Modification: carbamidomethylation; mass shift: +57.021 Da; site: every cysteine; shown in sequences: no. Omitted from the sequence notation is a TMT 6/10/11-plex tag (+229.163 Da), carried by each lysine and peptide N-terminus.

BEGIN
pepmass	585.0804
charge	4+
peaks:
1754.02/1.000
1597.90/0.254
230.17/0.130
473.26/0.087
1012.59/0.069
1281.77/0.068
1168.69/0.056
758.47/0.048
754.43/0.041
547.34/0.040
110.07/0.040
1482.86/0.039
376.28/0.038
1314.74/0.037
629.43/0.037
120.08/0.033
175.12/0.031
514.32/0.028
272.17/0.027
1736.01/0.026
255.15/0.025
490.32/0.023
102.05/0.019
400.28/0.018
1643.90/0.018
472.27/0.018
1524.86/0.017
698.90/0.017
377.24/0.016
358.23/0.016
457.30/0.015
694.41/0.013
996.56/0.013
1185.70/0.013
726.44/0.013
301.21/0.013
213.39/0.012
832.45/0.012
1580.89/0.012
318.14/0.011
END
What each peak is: 102.05 = E immonium, 120.08 = F immonium, 230.17 = tag ion, 301.21 = b1+, 376.28 = y1+, 400.28 = b2+, 490.32 = y2+, 514.32 = b3+, 547.34 = y3+, 694.41 = y4+, 698.90 = b9-NH3++, 1185.70 = b7+, 1314.74 = b8+, 1643.90 = b11+
Best candidate: AVNEQGKEVTEFGNK
ID confidence: 0.90
Mods: only the fixed ones
Molecular formula: C94[13C]12H172N23[15N]3O32
Calculated monoisotopic mass: 2336.2945 Da
Precursor error: -0.8 ppm
Share of listed intensity explained: 18%
Cleavages seen: 9 of 14
Taxon: Homo sapiens
Order not shown by the fragments: E4-K7, V9-E11

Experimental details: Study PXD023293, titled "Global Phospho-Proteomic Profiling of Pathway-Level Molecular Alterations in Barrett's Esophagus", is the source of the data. The sample was obtained from Homo sapiens. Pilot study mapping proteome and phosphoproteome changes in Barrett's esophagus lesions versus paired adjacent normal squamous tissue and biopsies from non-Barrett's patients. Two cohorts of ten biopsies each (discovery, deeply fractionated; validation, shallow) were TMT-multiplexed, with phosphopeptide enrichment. Conditions of this sample: material: esophageal biopsy; multiplexed: Barrett's esophagus, paired adjacent normal and non-Barrett's control biopsies. Protease used: trypsin. Source instrument: Q Exactive HF-X. Multiply charged fragments may be listed at their singly charged m/z, since the data were charge-deconvoluted.